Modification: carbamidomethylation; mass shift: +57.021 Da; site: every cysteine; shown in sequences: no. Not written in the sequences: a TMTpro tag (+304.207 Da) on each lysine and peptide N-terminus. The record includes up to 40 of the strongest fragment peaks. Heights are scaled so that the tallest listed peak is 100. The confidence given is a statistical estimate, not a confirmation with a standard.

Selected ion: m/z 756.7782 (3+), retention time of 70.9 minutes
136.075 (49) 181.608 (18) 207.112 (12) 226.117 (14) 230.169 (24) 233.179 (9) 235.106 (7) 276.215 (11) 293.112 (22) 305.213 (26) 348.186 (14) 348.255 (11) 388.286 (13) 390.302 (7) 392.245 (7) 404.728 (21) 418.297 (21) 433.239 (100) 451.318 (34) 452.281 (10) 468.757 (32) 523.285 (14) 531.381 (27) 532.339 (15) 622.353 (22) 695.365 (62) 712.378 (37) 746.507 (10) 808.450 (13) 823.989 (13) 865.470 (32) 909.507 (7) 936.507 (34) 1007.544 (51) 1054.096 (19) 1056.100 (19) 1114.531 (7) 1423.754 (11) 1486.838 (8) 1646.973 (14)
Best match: SMVPVQVQLDVPVVK plus a sodium ion in place of a proton (+21.982 Da), site not determined - 0.40
Measured neutral mass: 2267.313 Da
Annotation: 451.318 y1, 305.213 cleaved tag, 622.353 b3, 1646.973 y12, 523.285 b2, 823.989 y12++, 1423.754 b10, 746.507 y4, 392.245 b1

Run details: Organism of origin: Homo sapiens. Conditions of this sample: material: Merkel cell carcinoma cells. Proteins were subjected to digestion with trypsin. MS2 spectra: HCD, acquired on Orbitrap Eclipse.